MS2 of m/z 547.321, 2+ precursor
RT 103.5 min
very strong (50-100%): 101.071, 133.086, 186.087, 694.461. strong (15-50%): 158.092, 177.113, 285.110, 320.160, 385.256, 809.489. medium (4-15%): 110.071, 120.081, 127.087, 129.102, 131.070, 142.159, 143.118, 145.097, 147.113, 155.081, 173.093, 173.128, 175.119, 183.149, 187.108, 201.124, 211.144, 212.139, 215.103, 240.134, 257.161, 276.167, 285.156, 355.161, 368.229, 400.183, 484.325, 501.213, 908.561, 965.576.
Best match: [Carbamidomethyl]-AGVDPLVPLR [very likely, 85%] / other [long shot, 15%]
Calculated mass: 1092.6291 Da; Bonds covered: 7 of 9; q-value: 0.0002; From protein: N-acetyl-D-glucosamine kinase (NAGK, Q9UJ70); Neutral mass: 1092.627 Da; Order not fixed by the main ion series: P5-L6, P8-L9
Peaks accounted for: 175.119 [y1+ +R]; 385.256 [y3+ +PL]; 484.325 [y4+ +V]; 694.461 [y6+ +PL]; 809.489 [y7+ +D]; 908.561 [y8+ +V]; 965.576 [y9+ +G]; 186.087 [b2+ +[Carbamidomethyl]-AG]; 285.156 [b3+ +V]; 400.183 [b4+ +D]; 368.229 [y3-NH3+]; 101.071 [a1+]; 158.092 [a2+]; 257.161 [a3+]; 183.149 [internal PL-CO]; 187.108 [internal VD-CO]; 211.144 [internal PL]; 215.103 [internal VD]

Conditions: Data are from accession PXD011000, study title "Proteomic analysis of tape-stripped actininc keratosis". The sample was obtained from Homo sapiens. Experimental condition: material: skin stratum corneum (tape strip); clinical group: actinic keratosis lesion. Digest: trypsin. The peptide ions were fragmented by HCD; the mass spectrometer was Q Exactive.